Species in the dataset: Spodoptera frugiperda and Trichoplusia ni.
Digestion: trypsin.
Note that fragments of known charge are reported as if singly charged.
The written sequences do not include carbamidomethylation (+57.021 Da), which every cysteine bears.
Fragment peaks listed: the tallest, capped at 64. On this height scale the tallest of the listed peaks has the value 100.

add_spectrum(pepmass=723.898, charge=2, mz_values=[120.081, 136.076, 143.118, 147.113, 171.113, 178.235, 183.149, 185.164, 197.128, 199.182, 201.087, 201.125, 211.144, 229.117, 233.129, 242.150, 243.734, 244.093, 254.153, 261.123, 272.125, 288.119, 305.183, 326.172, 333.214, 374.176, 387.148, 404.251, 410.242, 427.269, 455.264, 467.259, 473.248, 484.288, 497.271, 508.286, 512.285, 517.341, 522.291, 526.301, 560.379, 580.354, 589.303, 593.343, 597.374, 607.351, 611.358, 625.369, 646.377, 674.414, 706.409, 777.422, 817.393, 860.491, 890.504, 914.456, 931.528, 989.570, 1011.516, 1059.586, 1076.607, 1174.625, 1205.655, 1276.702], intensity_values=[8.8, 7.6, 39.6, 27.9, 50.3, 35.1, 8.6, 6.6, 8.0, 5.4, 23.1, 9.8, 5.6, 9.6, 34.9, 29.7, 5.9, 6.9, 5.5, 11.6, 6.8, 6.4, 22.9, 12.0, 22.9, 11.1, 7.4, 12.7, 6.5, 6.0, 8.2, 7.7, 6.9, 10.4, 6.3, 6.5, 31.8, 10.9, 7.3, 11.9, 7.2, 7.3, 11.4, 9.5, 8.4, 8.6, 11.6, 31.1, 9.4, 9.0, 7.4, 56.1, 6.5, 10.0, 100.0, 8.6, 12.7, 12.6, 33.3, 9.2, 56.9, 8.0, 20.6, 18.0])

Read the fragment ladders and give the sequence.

Charge 2+ and m/z 723.898 put the neutral mass of the precursor at 1445.781 Da.

y-ion series, C-terminus onward, starting at 19.018 (water plus a proton):
y1 147.113: +128.095 = K
y3 305.183: +158.070 = a gap, perhaps A + S, or G + T
y4 404.251: +99.068 = V
y5 517.341: +113.090 = L/I
y6 646.377: +129.036 = E
y7 777.422: +131.045 = M
y8 890.504: +113.082 = L/I
y9 989.570: +99.066 = V
y10 1076.607: +87.037 = S
y11 1205.655: +129.048 = E
y12 1276.702: +71.047 = A
From the last y ion to the intact peptide (MH+): 170.09 = a gap, perhaps A + V, or G + L/I

b ions in order from the N-terminus, measured from a proton (1.007):
b2 171.113: +170.106 = a gap, perhaps A + V, or G + L/I
b3 242.150: +71.037 = A

What the steps support is [gap 170.106]AESVLMELV[gap 158.070]K; they leave the rest open. I and L are not distinguished.

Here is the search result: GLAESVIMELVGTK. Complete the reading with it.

170.106 Da is GL, whose residues add up to 170.106.
158.070 Da is GT, whose residues add up to 158.069.
Whole peptide: calculated 1445.780 Da, measured 1445.781.

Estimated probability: 99%
Annotated peaks: a2 (143.118), y1 (147.113), b2 (171.113), int. AE (201.087), b3 (242.150), int. AES (288.119), y3 (305.183), int. IME (374.176), y4 (404.251), int. VIME (473.248), y5 (517.341), y6 (646.377), y7 (777.422), y8 (890.504), y9 (989.570), y10-NH3 (1059.586), y10 (1076.607), y11 (1205.655), y12 (1276.702)